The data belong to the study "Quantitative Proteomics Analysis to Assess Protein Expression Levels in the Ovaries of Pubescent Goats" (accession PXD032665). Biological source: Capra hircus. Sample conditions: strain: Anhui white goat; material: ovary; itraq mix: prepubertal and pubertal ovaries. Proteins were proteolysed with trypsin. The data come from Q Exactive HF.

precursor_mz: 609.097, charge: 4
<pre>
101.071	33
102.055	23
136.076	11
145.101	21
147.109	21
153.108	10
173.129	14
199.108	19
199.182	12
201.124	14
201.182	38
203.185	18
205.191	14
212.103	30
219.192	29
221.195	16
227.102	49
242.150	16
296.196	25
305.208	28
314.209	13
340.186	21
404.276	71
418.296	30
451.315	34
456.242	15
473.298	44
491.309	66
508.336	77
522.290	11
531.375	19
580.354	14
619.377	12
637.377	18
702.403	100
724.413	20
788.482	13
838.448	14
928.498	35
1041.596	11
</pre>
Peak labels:
- 101.07: imm Q
- 102.06: imm E
- 173.13: int. LS-28
- 201.12: int. LS
- 212.10: int. PN
- 227.10: int. PE
- 242.15: int. LQ
- 305.21: tag ion
- 340.19: int. PEL
- 404.28: b1
- 451.32: y1
- 473.30: b2-18
- 491.31: b2
- 508.34: y2
- 637.38: y3
- 702.40: b4
- 724.41: y4
- 838.45: y5
- 928.50: b6
Best candidate: (+304.21)-VSPNPELLSLLQNSEGK(+304.21)
Confidence in the match: confident, 99%
PTMs: an iTRAQ 8-plex tag on the N-terminus and an iTRAQ 8-plex tag on K17
Formula: C93[13C]14H181N27[15N]2O34
Theoretical neutral mass: 2432.3736 Da
Measured neutral mass: 2432.359 Da
Order not shown by the fragments: P3-N4, P5-E6, L7-Q12